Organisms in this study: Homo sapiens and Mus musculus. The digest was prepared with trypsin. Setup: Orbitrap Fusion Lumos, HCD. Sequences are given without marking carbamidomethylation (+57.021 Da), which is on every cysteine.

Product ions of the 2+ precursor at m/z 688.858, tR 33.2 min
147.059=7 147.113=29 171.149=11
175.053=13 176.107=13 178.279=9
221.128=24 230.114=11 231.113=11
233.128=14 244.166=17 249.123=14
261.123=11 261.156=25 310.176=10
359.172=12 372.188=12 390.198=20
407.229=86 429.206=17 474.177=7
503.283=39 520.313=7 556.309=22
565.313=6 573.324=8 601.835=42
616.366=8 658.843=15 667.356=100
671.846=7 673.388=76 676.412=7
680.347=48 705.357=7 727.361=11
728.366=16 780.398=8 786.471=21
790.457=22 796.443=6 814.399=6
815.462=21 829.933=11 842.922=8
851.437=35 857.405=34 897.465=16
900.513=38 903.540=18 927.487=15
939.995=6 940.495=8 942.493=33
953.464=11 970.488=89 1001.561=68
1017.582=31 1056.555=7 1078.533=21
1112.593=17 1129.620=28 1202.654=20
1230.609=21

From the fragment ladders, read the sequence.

With m/z 688.858 and charge 2+, the precursor has a neutral mass of 1375.701 Da.

Series: y; read from: C-terminus; start: water plus a proton (19.018):
y1 147.113: +128.095 = K
y2 310.176: +163.063 = Y
y3 407.229: +97.053 = P
y4 520.313: +113.084 = L/I
y5 676.412: +156.099 = R
y6 790.457: +114.045 = N
y7 903.540: +113.083 = L/I
y8 1017.582: +114.042 = N
y10 1202.654: +185.072 = possibly A + N, or G + Q
From the last y ion up to MH+: 174.05 = a gap consistent with S + S

With a proton (1.007) as the starting point, the b ladder from the N-terminus reads:
b 175.053: +174.046 = a gap consistent with S + S
b 474.177: +299.124 = a gap, not read here
b 857.405: +383.228 = a gap, not read here
b 970.488: +113.083 = L/I
b 1230.609: +260.121 = possibly L/I + M(+15.99), or P + Y
From the last b ion up to MH+ less water: 128.09 = K

So far the sequence reads [gap 174.046][gap 185.072]NLNRLPYK, with masses in place of the unread parts. Any L could be I.

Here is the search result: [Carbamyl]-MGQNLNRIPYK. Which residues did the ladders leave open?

Gap 174.046 -> [Carbamyl]-M (174.046)
Gap 185.072 -> GQ (185.080)
The peptide's calculated mass is 1375.703 Da.

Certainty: highly likely, 90%
Peak identities: 147.113 y1+ +K, 310.176 y2+ +Y, 407.229 y3+ +P, 520.313 y4+ +I, 676.412 y5+ +R, 790.457 y6+ +N, 903.540 y7+ +L, 1017.582 y8+ +N, 573.324 y9++ +Q, 1202.654 y10+ +G, 601.835 y10++, 175.053 b1+ +[Carbamyl]-M, 474.177 b4+ +GQN, 857.405 b7+ +LNR, 429.206 b7++, 970.488 b8+ +I, 1230.609 b10+ +PY, 390.198 y3-NH3+, 503.283 y4-NH3+, 953.464 b8-NH3+, 147.059 a1+, 942.493 a8+, 680.347 p-NH3++, 233.128 int PY-CO, 261.123 int PY